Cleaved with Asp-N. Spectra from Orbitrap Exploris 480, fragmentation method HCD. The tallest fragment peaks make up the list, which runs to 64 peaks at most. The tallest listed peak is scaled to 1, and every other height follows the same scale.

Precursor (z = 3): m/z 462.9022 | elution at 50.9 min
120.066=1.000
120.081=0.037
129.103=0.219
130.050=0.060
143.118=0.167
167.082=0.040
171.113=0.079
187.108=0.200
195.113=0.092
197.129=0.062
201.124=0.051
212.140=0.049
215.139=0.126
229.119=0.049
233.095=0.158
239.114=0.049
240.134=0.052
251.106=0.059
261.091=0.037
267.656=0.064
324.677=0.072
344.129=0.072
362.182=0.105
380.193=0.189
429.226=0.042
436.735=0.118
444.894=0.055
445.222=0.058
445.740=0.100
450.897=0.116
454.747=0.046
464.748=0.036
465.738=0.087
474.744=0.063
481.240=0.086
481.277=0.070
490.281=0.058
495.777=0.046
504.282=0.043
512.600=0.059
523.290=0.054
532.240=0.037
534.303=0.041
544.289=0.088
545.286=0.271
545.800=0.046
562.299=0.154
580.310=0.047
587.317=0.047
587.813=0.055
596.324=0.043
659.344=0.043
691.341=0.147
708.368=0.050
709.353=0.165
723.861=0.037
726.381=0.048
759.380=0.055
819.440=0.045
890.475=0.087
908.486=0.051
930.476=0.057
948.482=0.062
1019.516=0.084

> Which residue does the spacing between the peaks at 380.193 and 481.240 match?
Gap of 101.047 observed, consistent with residue mass 101.048 for threonine (T).

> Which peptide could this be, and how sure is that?
ELHTVEKAVEMT (very strong)

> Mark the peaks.
y1: 120.066
internal AV-CO: 143.118
internal AV: 171.113
internal TV: 201.124
a2: 215.139
internal VE: 229.119
y2-H2O: 233.095
internal HT: 239.114
y2: 251.106
internal EM: 261.091
b3-H2O: 362.182
b3: 380.193
y8-NH3(2+): 445.222
b8-H2O(2+): 445.740
b8(2+): 454.747
b4: 481.240
b9(2+): 504.282
y5-H2O: 532.240
b5-H2O: 562.299
b5: 580.310
b6-H2O: 691.341
b6: 709.353
b7-H2O: 819.440
b8-H2O: 890.475
b8: 908.486

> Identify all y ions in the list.
y1 and y2.

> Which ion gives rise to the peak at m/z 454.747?
The signal at m/z 454.747 corresponds to b8(2+), namely the first 8 residues (ELHTVEKA), charge 2+.